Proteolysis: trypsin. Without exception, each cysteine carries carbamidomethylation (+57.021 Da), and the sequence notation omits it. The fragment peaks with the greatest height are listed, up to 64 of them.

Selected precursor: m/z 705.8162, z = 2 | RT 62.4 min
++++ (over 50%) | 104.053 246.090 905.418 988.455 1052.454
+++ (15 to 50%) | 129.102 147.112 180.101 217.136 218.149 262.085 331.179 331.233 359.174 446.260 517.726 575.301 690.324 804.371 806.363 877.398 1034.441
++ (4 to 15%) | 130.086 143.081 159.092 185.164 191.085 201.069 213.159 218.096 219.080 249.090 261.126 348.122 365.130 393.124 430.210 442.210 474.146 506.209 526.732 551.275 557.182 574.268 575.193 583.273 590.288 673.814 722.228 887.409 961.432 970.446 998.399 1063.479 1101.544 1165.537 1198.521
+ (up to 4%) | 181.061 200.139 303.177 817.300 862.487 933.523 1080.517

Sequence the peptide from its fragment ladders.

The precursor ion (m/z 705.8162, charge 2+) has a neutral mass of 1409.618 Da.

With water plus a proton (19.018) as the starting point, the y ladder from the C-terminus reads:
y1 147.112: +128.094 = K
y2 218.149: +71.037 = A
y3 331.233: +113.084 = L/I
y4 446.260: +115.027 = D
y5 575.301: +129.041 = E
y6 690.324: +115.023 = D
y7 804.371: +114.047 = N
y8 905.418: +101.047 = T
y9 1052.454: +147.036 = M(+15.99)
y10 1165.537: +113.083 = L/I
From: last y ion; to: whole peptide (MH+); difference: 245.09 = maybe M + N; order not shown

Here is the b series, read from the N-terminus and starting from a proton (1.007):
b? 246.090: +245.083 = maybe M + N; order not shown
b? 359.174: +113.084 = L/I
b? 506.209: +147.035 = M(+15.99)

Combined: [245.083 Da]LM[Oxidation]TNDEDLAK. These steps give only the mass of each gap. Each L may be isoleucine.

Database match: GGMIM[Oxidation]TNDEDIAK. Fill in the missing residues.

Gap 245.083 -> GGM (245.083)
Total: 1409.617 Da calculated, 1409.618 Da from the precursor.

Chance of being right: 99%
Annotation:
immonium M	104.053
y1-H2O+	129.102
y1-NH3+	130.086
y1+	147.112
y2-H2O+	200.139
a3+	218.096
y2+	218.149
b3+	246.090
M[Oxidation]T internal	249.090
IM[Oxidation] internal	261.126
a4+	331.179
y3+	331.233
b4+	359.174
b5-CH4SO+	442.210
y4+	446.260
NDED internal	474.146
b5+	506.209
y9-H2O++	517.726
y9++	526.732
y10-CH4SO++	551.275
y10-H2O++	574.268
y5+	575.301
y10++	583.273
parent-CH4SO++	673.814
y6+	690.324
y7+	804.371
y8-H2O+	887.409
y8+	905.418
y9-CH4SO+	988.455
y9-H2O+	1034.441
y9+	1052.454
y10-CH4SO+	1101.544
y10+	1165.537